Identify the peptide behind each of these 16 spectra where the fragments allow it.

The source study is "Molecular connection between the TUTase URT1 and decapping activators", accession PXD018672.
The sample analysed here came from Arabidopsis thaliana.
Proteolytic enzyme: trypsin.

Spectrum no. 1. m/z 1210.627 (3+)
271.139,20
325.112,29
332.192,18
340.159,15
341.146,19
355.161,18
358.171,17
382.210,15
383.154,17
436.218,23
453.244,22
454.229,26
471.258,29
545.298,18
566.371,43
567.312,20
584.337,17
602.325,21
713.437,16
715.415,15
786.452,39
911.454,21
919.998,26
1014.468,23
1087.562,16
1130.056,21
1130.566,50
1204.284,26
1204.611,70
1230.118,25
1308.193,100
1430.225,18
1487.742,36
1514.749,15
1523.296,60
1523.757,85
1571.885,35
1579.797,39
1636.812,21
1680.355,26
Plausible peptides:
1. QAASLLADEDPDETSSSKRPATFLNVVALGNVGAGK isolated at M+1: good
Explained intensity: 53%; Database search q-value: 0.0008
Fragment matches: 271.139 = b3; 332.192 = y4; 340.159 = b4-H2O; 341.146 = b4-NH3; 358.171 = b4; 453.244 = b5-H2O; 454.229 = b5-NH3; 471.258 = b5; 545.298 = y6; 567.312 = b6-NH3; 584.337 = b6; 602.325 = y7; 715.415 = y8; 786.452 = y9; 1014.468 = b10; 1204.284 = parent-H2O^3+; 1204.611 = parent-NH3^3+; 1308.193 = y26^2+; 1430.225 = y28^2+; 1487.742 = y29^2+; 1514.749 = y30-NH3^2+; 1579.797 = y31^2+

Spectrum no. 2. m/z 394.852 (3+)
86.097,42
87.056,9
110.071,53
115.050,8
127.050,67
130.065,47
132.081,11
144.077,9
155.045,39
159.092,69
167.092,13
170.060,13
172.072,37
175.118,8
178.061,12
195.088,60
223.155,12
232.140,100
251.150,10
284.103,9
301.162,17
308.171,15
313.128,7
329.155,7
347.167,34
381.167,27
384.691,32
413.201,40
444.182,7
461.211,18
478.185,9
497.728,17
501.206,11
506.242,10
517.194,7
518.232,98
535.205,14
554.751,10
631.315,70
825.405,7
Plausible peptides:
1. GNWGHIGNN[Deamidated]GR: firm
Explained intensity: 81%; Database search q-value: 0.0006
Fragment matches: 86.097 = imm. L/I; 87.056 = imm. N; 110.071 = imm. H; 144.077 = a2; 155.045 = b2-NH3; 159.092 = imm. W; 167.092 = internal GH-CO; 172.072 = b2; 175.118 = y1; 195.088 = internal GH; 223.155 = internal HI-CO; 232.140 = y2; 251.150 = internal HI; 308.171 = internal GHI; 329.155 = y3-H2O; 347.167 = y3; 381.167 = internal WGH; 384.691 = y7^2+; 413.201 = y8^2+; 444.182 = y4-NH3; 461.211 = y4; 497.728 = y9-NH3^2+; 501.206 = y5-NH3; 506.242 = y9^2+; 518.232 = y5; 535.205 = b5-NH3; 554.751 = y10-NH3^2+; 631.315 = y6; 825.405 = y8

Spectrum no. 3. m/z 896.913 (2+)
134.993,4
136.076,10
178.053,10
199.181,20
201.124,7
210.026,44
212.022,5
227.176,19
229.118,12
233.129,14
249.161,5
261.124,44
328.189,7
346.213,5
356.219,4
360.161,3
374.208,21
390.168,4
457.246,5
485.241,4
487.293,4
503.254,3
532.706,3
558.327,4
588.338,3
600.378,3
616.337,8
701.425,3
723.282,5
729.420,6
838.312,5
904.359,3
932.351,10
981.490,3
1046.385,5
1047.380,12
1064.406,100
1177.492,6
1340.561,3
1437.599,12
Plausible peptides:
1. LLEPYIPEDN[Ammonia-loss]NGQGHN: speculative
2. LLEPYIPEDNN[Ammonia-loss]GQGHN: speculative
3. LLEPYIPEDNNGQGHN[Ammonia-loss]: speculative
4. LLEPYIPEDNNGQ[Ammonia-loss]GHN: speculative
Too few site-determining ions to place the modification firmly.
Fragment matches for the leading candidate: 136.076 = imm. Y; 199.181 = a2; 227.176 = b2; 233.129 = internal PY-CO; 261.124 = internal PY; 356.219 = b3; 374.208 = internal PYI; 390.168 = internal EPY; 503.254 = internal LEPY; 532.706 = y10^2+; 588.338 = a5; 616.337 = b5; 701.425 = a6; 723.282 = y7; 729.420 = b6; 838.312 = y8; 1047.380 = y10-NH3; 1064.406 = y10; 1177.492 = y11; 1340.561 = y12; 1437.599 = y13

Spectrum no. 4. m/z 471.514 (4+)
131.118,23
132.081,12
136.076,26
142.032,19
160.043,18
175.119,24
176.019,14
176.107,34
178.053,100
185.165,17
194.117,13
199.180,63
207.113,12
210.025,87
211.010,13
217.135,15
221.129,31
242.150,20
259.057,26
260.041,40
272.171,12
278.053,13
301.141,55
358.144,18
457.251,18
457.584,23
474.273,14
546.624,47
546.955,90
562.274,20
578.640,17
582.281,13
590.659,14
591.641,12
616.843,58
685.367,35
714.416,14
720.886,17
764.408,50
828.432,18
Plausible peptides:
1. LLQSAHAVDREFQVLR isolated at M+1: good
Explained intensity: 27%; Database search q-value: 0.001
Fragment matches: 175.119 = y1; 199.180 = a2; 457.251 = y11^3+; 457.584 = y11^3+ 13C; 474.273 = y7^2+; 616.843 = y10^2+; 685.367 = y11^2+; 720.886 = y12^2+; 764.408 = y13^2+; 828.432 = y14^2+

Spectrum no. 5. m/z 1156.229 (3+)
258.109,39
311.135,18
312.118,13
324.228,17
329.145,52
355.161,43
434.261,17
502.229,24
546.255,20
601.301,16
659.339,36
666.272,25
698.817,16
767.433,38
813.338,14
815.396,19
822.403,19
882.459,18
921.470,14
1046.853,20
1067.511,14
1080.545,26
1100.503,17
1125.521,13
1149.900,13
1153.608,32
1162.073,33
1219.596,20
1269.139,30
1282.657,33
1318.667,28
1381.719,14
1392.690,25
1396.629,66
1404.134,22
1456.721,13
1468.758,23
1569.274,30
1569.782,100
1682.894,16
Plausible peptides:
1. QEAPQEFVVDYPNEHITSVEGTIDGYLSSLK isolated at M+1: firm
Explained intensity: 71%; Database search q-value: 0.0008
Fragment matches: 258.109 = b2; 311.135 = b3-H2O; 312.118 = b3-NH3; 329.145 = b3; 355.161 = internal PQE; 434.261 = y4; 502.229 = internal PQEF; 601.301 = internal PQEFV; 666.272 = b6-NH3; 767.433 = y7; 813.338 = b7-NH3; 882.459 = y8; 1080.545 = y20^2+; 1125.521 = b10-H2O; 1149.900 = parent-H2O^3+; 1153.608 = y11; 1162.073 = y21^2+; 1219.596 = y22^2+; 1269.139 = y23^2+; 1282.657 = y12; 1318.667 = y24^2+; 1381.719 = y13; 1456.721 = y26^2+; 1468.758 = y14; 1569.274 = y28^2+; 1569.782 = y15; 1682.894 = y16

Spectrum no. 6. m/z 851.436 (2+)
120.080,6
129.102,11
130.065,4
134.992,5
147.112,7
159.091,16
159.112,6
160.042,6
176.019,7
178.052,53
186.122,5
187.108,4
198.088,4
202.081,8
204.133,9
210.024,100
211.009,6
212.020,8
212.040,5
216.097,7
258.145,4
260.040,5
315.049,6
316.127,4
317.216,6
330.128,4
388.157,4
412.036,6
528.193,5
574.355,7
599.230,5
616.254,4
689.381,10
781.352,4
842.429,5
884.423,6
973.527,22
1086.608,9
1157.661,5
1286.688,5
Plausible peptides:
1. QSAEEAIGNLN[Deamidated]GTVIGK: firm
Explained intensity: 33%; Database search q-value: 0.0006
Fragment matches: 129.102 = y1-H2O; 147.112 = y1; 186.122 = y2-H2O; 187.108 = y2-NH3; 198.088 = b2-H2O; 204.133 = y2; 216.097 = b2; 258.145 = internal GTV; 317.216 = y3; 330.128 = internal AEE; 528.193 = b5-NH3; 574.355 = y6; 599.230 = b6-NH3; 616.254 = b6; 689.381 = y7; 842.429 = parent-H2O^2+; 973.527 = y10; 1086.608 = y11; 1286.688 = y13

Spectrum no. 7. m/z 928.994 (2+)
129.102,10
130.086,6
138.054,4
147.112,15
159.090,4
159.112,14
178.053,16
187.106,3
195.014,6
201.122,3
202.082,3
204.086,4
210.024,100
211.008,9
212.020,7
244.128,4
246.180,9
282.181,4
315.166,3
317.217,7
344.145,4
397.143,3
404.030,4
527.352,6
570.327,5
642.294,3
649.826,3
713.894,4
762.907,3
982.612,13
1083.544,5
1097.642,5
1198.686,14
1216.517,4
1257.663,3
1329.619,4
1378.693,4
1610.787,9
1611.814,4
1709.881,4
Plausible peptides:
1. SVGADEVTDGERLPLAVK isolated at M+1: firm
Explained intensity: 42%; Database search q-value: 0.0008
Fragment matches: 129.102 = y1-H2O; 130.086 = y1-NH3; 147.112 = y1; 159.112 = a2; 187.106 = b2; 244.128 = b3; 246.180 = y2; 282.181 = internal PLA; 315.166 = b4; 317.217 = y3; 344.145 = internal DEV; 527.352 = y5; 713.894 = y13^2+; 762.907 = y14-NH3^2+; 982.612 = y9; 1097.642 = y10; 1198.686 = y11; 1329.619 = b13; 1610.787 = b16; 1709.881 = b17

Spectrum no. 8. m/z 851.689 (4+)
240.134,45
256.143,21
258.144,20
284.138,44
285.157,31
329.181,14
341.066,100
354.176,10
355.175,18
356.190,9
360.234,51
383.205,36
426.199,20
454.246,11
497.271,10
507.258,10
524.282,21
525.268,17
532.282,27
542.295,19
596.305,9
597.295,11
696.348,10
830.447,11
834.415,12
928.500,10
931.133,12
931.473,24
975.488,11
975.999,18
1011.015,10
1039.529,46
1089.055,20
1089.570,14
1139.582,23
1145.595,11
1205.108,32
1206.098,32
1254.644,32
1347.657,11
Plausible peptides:
1. ASVANVAPWVMTVGAGTLDRDFPAFANLGN[Deamidated]GKR: firm
Explained intensity: 74%; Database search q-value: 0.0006
Fragment matches: 240.134 = b3-H2O; 256.143 = internal PW-CO; 258.144 = b3; 284.138 = internal PW; 285.157 = internal VAN; 329.181 = b4; 355.175 = internal APW; 356.190 = internal ANVA; 360.234 = y3; 383.205 = internal PWV; 426.199 = b5-NH3; 454.246 = internal VAPW; 524.282 = b6-H2O; 525.268 = b6-NH3; 532.282 = y5; 542.295 = b6; 596.305 = b7-NH3; 830.447 = y8; 931.133 = y26^3+; 931.473 = y26^3+ 13C; 975.488 = y18^2+; 1011.015 = y19^2+; 1039.529 = y20^2+; 1089.055 = y21^2+; 1139.582 = y22^2+; 1145.595 = y11; 1205.108 = y23^2+; 1254.644 = y24^2+; 1347.657 = y25^2+

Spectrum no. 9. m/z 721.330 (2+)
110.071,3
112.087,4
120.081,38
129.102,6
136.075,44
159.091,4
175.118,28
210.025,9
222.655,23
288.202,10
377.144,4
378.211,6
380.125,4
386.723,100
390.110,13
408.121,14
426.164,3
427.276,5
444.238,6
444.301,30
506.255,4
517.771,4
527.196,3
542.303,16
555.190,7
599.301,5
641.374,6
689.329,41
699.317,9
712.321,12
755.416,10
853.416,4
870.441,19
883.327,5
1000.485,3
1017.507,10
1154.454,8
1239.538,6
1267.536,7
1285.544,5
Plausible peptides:
1. C[Pyro-carbamidomethyl]TYFDNVDRLR: fair
Fragment matches: 112.087 = imm. R-NH3; 120.081 = imm. F; 136.075 = imm. Y; 175.118 = y1; 288.202 = y2; 377.144 = internal FDN; 378.211 = y6-NH3^2+; 380.125 = a3; 386.723 = y6^2+; 390.110 = b3-H2O; 408.121 = b3; 426.164 = internal YFD; 427.276 = y3-NH3; 444.238 = y7^2+; 444.301 = y3; 517.771 = y8^2+; 527.196 = a4; 542.303 = y4-NH3; 555.190 = b4; 599.301 = y9^2+; 641.374 = y5-NH3; 712.321 = parent-H2O^2+; 755.416 = y6-NH3; 870.441 = y7-NH3; 883.327 = b7; 1017.507 = y8-NH3; 1154.454 = b9; 1239.538 = a10; 1267.536 = b10

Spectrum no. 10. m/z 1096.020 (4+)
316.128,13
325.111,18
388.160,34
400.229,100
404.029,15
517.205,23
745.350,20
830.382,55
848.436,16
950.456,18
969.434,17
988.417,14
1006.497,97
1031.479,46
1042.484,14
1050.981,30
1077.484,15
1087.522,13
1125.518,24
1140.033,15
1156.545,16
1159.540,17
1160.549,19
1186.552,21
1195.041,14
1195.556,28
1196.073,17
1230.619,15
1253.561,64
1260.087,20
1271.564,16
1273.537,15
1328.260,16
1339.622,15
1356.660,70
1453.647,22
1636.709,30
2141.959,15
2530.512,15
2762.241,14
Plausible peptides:
1. AVISQQHNQPPPMQQYYMHPPPANQDKPYYPSMDPQR isolated at M+2: tentative
Fragment matches: 400.229 = y3; 830.382 = y7; 1006.497 = b9; 1042.484 = y18-NH3^2+; 1050.981 = y18^2+; 1140.033 = b19^2+; 1253.561 = y10; 2141.959 = b18

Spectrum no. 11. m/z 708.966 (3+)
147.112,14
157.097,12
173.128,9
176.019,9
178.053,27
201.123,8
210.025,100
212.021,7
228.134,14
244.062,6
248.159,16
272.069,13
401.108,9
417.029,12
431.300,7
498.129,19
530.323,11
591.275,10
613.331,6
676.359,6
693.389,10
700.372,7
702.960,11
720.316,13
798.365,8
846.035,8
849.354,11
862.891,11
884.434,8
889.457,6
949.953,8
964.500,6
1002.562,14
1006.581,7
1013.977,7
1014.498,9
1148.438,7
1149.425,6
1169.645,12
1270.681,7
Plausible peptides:
1. C[Carbamidomethyl]Q[Ammonia-loss]EEFERGEKEEEEASR: tentative
Fragment matches: 272.069 = b2; 401.108 = b3; 591.275 = y5; 702.960 = parent-H2O^3+; 720.316 = y6; 798.365 = y13^2+; 849.354 = y7; 862.891 = y14^2+; 1148.438 = b9

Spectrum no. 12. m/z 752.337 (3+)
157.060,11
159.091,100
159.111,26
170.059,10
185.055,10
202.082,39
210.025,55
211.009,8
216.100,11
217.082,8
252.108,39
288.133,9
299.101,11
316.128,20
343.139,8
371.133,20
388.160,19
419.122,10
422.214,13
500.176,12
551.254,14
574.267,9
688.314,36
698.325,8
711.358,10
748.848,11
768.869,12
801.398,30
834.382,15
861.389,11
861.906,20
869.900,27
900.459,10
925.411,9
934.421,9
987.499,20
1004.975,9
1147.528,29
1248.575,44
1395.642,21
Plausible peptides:
1. MDGDLWDKVLDENNDYRR isolated at M+1: tentative
Fragment matches: 159.091 = imm. W; 419.122 = b4; 711.358 = y11^2+; 768.869 = y12^2+; 861.906 = y13^2+

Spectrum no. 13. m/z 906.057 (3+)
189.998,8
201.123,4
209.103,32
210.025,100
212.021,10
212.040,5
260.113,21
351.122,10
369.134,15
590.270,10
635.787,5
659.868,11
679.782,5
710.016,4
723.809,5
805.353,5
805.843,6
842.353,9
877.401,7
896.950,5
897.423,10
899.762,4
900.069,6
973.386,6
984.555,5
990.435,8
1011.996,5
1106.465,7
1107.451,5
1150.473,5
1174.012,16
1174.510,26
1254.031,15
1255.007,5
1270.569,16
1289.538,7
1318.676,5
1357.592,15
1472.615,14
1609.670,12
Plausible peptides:
1. HAC[Carbamidomethyl]PSSFTFAHDSPSLMHDC[Carbamidomethyl]ASPR isolated at M+1: good
Explained intensity: 49%; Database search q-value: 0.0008
Fragment matches: 201.123 = internal SL; 209.103 = b2; 351.122 = b3-H2O; 369.134 = b3; 590.270 = y5; 635.787 = y11^2+; 679.782 = b12^2+; 805.353 = y14^2+; 842.353 = y7; 973.386 = y8; 1106.465 = b10; 1174.012 = y21^2+; 1174.510 = y21^2+ 13C; 1254.031 = y22^2+; 1270.569 = y11; 1289.538 = y23^2+; 1357.592 = y12; 1472.615 = y13; 1609.670 = y14

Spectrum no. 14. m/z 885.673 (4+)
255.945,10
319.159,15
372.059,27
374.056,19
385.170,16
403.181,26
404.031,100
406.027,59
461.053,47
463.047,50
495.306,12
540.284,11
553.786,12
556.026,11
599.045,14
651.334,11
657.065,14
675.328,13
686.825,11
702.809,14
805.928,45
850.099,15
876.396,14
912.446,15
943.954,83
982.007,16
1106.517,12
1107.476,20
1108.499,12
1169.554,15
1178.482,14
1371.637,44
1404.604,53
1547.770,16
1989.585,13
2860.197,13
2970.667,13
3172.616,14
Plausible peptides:
1. RPQLPGNASNANEVVQQTTQPEASSDANGQDWK isolated at M+2: tentative
Fragment matches: 495.306 = b4; 553.786 = b11^2+; 675.328 = b13^2+; 702.809 = y13^2+; 1107.476 = y10; 1404.604 = y13; 1547.770 = b15

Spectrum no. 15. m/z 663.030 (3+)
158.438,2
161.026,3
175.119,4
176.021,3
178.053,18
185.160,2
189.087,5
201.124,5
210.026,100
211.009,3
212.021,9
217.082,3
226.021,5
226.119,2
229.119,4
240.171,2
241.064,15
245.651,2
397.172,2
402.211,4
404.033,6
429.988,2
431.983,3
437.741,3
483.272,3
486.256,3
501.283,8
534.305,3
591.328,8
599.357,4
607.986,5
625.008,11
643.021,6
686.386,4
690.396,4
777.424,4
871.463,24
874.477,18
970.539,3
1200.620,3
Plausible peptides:
1. VEEGVKGIDGKPSVGPVYR isolated at M+1: good
Explained intensity: 17%; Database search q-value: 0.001
Fragment matches: 175.119 = y1; 201.124 = a2; 229.119 = b2; 397.172 = b4-H2O; 437.741 = y8^2+; 534.305 = y4; 591.328 = y5; 690.396 = y6; 777.424 = y7; 874.477 = y8

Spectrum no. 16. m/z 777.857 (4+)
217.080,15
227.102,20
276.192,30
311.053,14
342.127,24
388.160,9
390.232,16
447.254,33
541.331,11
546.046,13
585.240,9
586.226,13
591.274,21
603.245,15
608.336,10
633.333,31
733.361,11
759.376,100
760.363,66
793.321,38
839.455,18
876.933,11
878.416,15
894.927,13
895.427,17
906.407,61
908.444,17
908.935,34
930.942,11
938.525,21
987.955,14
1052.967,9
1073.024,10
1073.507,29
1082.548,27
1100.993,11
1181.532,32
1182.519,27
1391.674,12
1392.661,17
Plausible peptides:
1. AGHPEWDLPEDAGEYNDKPEETGFFKK isolated at M+2: tentative
Fragment matches: 342.127 = internal PED; 388.160 = b7-H2O^2+; 793.321 = b7; 878.416 = a8; 894.927 = y15^2+; 895.427 = y15^2+ 13C; 906.407 = b8; 987.955 = y17^2+; 1082.548 = y9; 1100.993 = y19^2+